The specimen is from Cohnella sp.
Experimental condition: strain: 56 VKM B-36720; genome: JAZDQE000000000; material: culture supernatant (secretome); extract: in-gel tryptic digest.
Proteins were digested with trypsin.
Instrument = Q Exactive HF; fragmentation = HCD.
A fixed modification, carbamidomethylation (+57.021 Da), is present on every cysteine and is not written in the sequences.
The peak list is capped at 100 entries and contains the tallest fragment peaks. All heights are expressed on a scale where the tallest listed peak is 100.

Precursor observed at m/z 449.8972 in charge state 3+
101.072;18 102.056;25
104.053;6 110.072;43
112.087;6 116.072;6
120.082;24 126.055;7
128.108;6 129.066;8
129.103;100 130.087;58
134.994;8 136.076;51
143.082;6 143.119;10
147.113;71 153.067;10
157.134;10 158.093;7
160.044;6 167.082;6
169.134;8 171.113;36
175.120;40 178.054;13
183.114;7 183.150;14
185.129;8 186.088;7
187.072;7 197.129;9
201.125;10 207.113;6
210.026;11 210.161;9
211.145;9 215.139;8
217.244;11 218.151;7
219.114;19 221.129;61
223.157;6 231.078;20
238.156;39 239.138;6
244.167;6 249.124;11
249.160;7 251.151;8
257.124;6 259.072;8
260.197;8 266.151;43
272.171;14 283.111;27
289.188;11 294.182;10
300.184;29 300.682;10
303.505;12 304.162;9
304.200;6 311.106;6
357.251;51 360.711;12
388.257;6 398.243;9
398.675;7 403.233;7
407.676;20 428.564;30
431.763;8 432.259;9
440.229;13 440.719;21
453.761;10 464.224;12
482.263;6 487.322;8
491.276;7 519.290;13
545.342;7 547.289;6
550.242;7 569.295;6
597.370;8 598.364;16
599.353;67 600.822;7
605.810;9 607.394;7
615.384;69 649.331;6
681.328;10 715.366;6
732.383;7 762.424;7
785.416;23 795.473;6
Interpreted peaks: y1-H2O 129.103, y1 147.113, y1-NH3 130.087, y3 357.251, Imm-Y 136.076, Imm-H 110.072, precursor-CH4SO^3 428.564, a2 283.111, Imm-Q 101.072, y10^2 519.290, y8-NH3^2 453.761, y7^2 398.243, y2 260.197, y11^2 600.822, y5 607.394, Imm-M 104.053, y5^2 304.200, y7 795.473, y9-NH3^2 482.263, b2 311.106
Interpretation: M(ox)YGGQSTHIPLK
Confidence: confident
Alternatives: none found
Monoisotopic mass: 1346.6653 Da
Intensity explained: 33%
Bonds covered: 7 of 11
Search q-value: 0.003
Order not fixed by the main ion series: G3-Q5, S6-T7, H8-I9